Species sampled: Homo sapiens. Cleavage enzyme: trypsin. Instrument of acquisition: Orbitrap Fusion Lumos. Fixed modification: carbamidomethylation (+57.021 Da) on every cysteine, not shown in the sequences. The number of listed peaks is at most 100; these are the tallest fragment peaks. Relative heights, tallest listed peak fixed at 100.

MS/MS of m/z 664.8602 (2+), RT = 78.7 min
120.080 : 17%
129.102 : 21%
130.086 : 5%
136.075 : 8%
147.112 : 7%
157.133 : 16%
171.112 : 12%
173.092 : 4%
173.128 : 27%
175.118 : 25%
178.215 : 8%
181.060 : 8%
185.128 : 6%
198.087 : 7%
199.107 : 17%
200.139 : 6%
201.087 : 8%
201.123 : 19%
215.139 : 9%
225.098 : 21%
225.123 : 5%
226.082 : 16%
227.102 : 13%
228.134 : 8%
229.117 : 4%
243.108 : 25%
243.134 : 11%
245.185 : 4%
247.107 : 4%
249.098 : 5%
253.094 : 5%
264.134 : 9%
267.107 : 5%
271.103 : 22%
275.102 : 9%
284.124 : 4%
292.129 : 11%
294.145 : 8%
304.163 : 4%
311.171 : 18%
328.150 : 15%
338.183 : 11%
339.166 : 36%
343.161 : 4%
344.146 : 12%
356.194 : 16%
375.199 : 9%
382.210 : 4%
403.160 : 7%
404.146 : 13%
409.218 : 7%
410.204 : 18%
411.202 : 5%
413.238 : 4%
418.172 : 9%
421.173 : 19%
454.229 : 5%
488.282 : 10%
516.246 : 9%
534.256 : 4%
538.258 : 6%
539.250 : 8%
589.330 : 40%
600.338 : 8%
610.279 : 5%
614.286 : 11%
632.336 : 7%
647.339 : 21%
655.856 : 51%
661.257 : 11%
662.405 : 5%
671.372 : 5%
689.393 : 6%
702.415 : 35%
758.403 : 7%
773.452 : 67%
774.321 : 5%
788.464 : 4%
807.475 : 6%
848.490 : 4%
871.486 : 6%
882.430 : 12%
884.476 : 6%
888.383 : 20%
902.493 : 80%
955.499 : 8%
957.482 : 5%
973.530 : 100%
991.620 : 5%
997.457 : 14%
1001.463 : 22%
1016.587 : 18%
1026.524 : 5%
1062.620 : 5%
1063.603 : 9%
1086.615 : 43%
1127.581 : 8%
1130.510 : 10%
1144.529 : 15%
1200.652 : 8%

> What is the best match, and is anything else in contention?
1. QNLAEAITLAER | 99%

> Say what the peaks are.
[(157.133, "int. LA-CO"), (173.092, "int. AE-CO"), (175.118, "y1"), (185.128, "int. LA"), (200.139, "int. NL-CO"), (201.087, "int. AE"), (215.139, "int. IT"), (225.098, "b2-H2O"), (226.082, "b2-NH3"), (228.134, "int. NL"), (243.108, "b2"), (304.163, "y2"), (338.183, "b3-H2O"), (339.166, "b3-NH3"), (356.194, "b3"), (375.199, "y3"), (409.218, "b4-H2O"), (410.204, "b4-NH3"), (488.282, "y4"), (538.258, "b5-H2O"), (539.250, "b5-NH3"), (589.330, "y5"), (610.279, "b6-NH3"), (655.856, "prec-H2O(2+)"), (702.415, "y6"), (773.452, "y7"), (884.476, "y8-H2O"), (902.493, "y8"), (973.530, "y9"), (1086.615, "y10"), (1200.652, "y11")]

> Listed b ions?
b2 and b3.

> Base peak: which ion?
Ion: y9. m/z: 973.530. Corresponds to the last 9 residues (AEAITLAER), charge 1+.